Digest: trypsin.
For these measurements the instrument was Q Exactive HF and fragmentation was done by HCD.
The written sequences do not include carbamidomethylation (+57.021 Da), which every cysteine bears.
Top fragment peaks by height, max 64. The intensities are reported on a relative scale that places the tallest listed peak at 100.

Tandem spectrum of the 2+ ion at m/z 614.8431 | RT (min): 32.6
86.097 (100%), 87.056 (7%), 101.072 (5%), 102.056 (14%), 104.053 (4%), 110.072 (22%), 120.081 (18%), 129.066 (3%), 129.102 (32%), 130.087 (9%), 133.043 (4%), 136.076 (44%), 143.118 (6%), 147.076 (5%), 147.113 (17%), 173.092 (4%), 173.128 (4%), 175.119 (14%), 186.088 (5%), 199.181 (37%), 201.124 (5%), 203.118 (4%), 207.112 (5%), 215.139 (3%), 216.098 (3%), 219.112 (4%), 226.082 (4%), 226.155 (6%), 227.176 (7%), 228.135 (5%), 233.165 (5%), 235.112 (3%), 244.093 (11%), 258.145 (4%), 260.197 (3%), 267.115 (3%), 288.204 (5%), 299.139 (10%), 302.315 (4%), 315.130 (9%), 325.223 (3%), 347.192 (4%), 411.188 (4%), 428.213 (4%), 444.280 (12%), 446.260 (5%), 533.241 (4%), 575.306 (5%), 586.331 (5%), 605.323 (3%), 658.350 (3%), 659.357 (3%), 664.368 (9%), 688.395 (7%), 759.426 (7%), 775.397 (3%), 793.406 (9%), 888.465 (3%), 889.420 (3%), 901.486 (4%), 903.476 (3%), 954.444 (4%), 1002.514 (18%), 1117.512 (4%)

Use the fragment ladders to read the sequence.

The precursor is at m/z 614.8431, its charge is 2+, and its neutral mass is 1227.672 Da.

y ions, from the C-terminus, starting at water plus a proton (19.018):
y1 147.113: +128.095 = K
y3 347.192: +200.079 = a mass that would fit A + E
y4 446.260: +99.068 = V
y5 575.306: +129.046 = E
y6 688.395: +113.089 = L/I
y7 759.426: +71.031 = A
y8 888.465: +129.039 = E
y9 1002.514: +114.049 = N
Subtracting the last y ion from MH+: 226.16 = possibly L/I + L/I

Together the steps give [226.16 Da]NEALEV[200.079 Da]K, with each open stretch written as its mass. I and L are not distinguished.

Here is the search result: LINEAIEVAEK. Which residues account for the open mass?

226.16 = LI (calculated 226.168)
200.079 = AE (calculated 200.080)
Its calculated mass is 1227.671 Da, and the precursor gives 1227.672.

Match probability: 99%
Identified fragments: imm L/I = 86.097; imm N = 87.056; imm E = 102.056; y1-H2O = 129.102; y1-NH3 = 130.087; y1 = 147.113; a2 = 199.181; b2 = 227.176; y2-H2O = 258.145; int(NEA) = 315.130; y3 = 347.192; int(INEA) = 428.213; y4 = 446.260; y5 = 575.306; y6 = 688.395; y7 = 759.426; y8 = 888.465; y9 = 1002.514